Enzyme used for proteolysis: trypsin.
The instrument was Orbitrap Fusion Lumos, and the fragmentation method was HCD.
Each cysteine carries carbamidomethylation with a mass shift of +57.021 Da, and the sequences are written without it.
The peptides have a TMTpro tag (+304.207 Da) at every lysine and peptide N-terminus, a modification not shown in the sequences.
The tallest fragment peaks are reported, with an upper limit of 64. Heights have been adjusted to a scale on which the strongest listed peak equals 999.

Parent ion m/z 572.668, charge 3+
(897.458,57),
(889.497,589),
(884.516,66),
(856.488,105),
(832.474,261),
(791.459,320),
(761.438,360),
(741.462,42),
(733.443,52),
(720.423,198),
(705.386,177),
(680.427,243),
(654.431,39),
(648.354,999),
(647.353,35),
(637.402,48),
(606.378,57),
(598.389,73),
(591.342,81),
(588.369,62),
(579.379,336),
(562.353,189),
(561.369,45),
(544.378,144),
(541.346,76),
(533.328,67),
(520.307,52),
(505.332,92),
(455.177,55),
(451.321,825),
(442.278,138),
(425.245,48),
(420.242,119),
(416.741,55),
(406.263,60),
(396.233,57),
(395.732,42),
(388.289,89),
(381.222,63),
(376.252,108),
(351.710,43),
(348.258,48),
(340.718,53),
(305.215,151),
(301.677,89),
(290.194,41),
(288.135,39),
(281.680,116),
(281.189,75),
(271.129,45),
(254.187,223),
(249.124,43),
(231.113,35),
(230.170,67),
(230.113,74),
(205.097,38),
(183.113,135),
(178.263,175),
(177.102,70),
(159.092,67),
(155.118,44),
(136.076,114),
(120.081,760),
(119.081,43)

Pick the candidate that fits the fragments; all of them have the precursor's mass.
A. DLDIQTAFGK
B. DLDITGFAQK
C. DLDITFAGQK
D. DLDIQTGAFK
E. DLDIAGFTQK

E, which is DLDIAGFTQK. b and y ions matched: 6 for A, 7 for B, 7 for C, 7 for D and 12 for E.

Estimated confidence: 0.99
Interpreted peaks:
mz,ion
648.35,b3
451.32,y1
120.08,F immonium
889.50,b6
761.44,b4
579.38,y2
832.47,b5
680.43,y3
562.35,y2-NH3
305.22,whole tag
420.24,b1
281.68,y2-NH3^2
505.33,a2
230.11,internal TQ
177.10,internal GF-CO
533.33,b2
884.52,y5
340.72,y3^2
733.44,a4
561.37,y2-H2O
249.12,internal FT
290.19,y2^2
205.10,internal GF
231.11,internal FT-H2O